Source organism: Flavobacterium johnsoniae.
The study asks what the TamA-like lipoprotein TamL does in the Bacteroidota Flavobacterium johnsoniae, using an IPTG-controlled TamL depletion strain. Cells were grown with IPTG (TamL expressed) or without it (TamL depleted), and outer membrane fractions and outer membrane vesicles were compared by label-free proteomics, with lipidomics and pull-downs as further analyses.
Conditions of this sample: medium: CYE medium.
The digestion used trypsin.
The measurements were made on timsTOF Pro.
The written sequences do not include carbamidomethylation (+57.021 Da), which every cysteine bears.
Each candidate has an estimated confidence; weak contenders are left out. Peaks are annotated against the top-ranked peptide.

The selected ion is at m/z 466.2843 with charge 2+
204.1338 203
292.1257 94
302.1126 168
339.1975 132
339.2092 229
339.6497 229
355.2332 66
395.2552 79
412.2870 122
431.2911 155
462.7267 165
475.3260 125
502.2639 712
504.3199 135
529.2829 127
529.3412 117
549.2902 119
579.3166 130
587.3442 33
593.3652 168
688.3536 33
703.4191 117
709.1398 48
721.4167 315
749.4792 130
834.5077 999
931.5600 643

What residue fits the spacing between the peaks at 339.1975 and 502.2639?
Between the peaks lies a gap of 163.0664, matching tyrosine (Y), for which the residue mass is 163.0633.

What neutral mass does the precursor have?
930.554 Da [(m/z − 1.00728) × 2].

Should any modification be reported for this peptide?
None.

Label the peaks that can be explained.
* 204.1338 = y2 +GK
* 593.3652 = y5 +YLL
* 721.4167 = y6 +Q
* 834.5077 = y7 +I
* 339.1975 = b3 +PIQ
* 502.2639 = b4 +Y
* 931.5600 = precursor
* 292.1257 = internal-QY

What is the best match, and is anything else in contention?
PIQYLLGK
Confidence: 99%

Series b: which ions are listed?
b3 and b4.